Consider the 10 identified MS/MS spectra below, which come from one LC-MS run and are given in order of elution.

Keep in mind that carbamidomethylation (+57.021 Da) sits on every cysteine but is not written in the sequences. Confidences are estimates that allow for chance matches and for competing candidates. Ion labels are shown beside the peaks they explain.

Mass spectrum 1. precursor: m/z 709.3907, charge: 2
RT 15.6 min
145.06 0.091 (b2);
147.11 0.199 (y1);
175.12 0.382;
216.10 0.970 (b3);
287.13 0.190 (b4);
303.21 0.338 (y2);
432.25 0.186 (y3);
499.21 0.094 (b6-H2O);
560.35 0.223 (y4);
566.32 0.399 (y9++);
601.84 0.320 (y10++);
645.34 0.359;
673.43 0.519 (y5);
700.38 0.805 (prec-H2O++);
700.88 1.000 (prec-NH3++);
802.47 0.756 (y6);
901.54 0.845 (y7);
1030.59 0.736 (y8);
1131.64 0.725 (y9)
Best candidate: SGAATEVELKERK (90%)
Monoisotopic mass: 1416.7573 Da | Explained intensity: 92% | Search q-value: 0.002

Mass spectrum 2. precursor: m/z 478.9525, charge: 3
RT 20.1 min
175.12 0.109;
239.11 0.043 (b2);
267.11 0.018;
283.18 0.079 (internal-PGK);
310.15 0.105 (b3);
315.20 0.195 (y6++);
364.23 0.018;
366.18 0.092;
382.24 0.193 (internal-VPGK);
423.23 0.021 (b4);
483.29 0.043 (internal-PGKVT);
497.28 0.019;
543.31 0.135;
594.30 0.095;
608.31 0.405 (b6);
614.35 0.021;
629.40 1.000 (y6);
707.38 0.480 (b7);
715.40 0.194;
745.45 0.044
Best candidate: THAIGQVVPGKVTK (90%)
Monoisotopic mass: 1433.8354 Da | Explained intensity: 77% | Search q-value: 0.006

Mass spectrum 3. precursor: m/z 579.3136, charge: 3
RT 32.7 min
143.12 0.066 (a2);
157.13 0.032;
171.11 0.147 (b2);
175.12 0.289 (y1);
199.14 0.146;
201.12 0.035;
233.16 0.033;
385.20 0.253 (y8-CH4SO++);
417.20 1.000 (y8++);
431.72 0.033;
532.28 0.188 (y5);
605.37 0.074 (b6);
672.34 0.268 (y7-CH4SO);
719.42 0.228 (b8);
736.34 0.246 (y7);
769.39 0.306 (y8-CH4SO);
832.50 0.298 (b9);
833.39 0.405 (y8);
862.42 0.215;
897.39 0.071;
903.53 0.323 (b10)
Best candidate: VAIIHAGGLAPGM(+15.99)NTAAR (90%)
Monoisotopic mass: 1734.9199 Da | Explained intensity: 88% | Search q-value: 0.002

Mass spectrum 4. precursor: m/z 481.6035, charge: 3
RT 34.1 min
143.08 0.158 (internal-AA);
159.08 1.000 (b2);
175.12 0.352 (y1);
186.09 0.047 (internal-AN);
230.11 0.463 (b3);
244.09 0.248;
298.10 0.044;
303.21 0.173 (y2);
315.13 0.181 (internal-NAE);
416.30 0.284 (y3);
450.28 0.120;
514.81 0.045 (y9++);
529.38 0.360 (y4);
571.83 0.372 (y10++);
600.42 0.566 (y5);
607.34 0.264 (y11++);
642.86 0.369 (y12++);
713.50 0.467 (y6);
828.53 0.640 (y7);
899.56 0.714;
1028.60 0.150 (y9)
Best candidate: ASAANAEDLALIKR (95%)
Monoisotopic mass: 1441.7889 Da | Explained intensity: 84% | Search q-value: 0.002

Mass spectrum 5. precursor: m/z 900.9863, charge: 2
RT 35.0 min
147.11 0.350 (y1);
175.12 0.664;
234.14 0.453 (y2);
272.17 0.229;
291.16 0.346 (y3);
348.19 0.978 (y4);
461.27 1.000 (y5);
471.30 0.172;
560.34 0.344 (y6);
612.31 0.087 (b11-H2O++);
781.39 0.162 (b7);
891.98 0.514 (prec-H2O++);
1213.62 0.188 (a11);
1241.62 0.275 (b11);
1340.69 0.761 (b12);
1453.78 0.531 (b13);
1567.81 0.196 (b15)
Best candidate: AVNNPERPYTVVLGGSK (90%)
Monoisotopic mass: 1799.9530 Da | Explained intensity: 85% | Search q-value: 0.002

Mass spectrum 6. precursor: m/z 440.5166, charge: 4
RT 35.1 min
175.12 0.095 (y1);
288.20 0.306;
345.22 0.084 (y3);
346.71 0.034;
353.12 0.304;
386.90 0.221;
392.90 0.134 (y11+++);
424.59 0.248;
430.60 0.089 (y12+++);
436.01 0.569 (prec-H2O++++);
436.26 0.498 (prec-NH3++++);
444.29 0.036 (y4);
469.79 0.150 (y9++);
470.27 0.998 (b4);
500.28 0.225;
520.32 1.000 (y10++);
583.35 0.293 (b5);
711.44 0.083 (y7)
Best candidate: VRVDLHTARPGIVIGR (99%)
Monoisotopic mass: 1758.0377 Da | Explained intensity: 75% | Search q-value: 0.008

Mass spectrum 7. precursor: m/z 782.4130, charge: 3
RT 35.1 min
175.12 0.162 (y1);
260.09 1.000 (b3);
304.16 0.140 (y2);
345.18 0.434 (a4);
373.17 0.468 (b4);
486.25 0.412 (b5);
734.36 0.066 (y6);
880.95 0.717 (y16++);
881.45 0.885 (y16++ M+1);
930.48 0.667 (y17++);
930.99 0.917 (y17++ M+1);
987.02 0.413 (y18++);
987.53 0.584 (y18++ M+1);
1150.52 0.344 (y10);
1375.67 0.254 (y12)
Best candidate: SGDILVGKVTPKGETELTSEER (90%)
Monoisotopic mass: 2344.2122 Da | Explained intensity: 100% | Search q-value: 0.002

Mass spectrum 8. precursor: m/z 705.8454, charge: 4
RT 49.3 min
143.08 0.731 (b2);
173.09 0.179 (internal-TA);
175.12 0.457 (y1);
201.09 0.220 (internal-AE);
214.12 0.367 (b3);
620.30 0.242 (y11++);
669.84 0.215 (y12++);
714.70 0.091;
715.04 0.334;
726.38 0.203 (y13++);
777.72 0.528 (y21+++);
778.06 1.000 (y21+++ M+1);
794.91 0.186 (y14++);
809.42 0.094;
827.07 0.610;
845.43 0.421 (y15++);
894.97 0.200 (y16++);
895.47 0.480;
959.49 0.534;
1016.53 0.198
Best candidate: AAAEM(+15.99)GEQLDVTHLVTFTQSGDTARR (90%)
Monoisotopic mass: 2819.3508 Da | Explained intensity: 68% | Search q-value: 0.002

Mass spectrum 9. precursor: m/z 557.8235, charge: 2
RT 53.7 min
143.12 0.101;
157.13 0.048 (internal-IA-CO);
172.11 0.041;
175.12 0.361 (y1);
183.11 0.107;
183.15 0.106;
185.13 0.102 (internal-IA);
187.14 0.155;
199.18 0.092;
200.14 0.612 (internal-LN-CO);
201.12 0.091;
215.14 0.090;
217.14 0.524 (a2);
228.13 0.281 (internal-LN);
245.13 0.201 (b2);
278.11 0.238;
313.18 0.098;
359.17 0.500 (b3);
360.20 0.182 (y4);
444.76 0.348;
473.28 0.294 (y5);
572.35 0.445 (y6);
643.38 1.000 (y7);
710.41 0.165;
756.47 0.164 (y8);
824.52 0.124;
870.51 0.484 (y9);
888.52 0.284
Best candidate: MLNIAVIGAGR (99%)
Monoisotopic mass: 1113.6328 Da | Explained intensity: 72% | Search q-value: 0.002

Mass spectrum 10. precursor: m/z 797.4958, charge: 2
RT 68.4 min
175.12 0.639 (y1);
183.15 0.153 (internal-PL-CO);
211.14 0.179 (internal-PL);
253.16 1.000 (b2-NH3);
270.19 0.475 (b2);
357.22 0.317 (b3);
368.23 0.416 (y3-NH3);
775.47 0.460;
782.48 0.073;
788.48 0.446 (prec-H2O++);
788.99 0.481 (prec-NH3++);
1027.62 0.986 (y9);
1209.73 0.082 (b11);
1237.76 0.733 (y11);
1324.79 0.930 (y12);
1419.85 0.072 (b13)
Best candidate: LRSPLPLLAFTPLR (90%)
Monoisotopic mass: 1592.9766 Da | Explained intensity: 93% | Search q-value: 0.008

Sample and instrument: Digestion enzyme: trypsin. For these measurements the instrument was Q Exactive.